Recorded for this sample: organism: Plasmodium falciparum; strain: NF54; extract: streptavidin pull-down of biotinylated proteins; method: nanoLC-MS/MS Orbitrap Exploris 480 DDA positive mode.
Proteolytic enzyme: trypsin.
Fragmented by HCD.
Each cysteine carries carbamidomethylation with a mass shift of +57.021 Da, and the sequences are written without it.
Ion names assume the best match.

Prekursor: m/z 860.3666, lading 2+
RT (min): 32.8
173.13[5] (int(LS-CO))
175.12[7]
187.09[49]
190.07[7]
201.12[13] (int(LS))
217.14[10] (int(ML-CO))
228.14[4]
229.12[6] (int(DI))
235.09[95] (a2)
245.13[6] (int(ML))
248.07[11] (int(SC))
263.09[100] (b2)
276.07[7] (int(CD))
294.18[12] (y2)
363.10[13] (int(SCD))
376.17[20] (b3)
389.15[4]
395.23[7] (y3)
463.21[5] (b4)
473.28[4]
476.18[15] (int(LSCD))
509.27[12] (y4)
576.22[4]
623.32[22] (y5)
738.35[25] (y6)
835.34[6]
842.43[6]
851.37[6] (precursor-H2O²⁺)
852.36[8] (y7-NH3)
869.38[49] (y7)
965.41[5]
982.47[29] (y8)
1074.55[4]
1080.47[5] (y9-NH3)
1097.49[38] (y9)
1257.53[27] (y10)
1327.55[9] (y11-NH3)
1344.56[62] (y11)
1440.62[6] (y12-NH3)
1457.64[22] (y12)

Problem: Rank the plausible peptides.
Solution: {"MMLSCDIMDNNTFK": 0.99}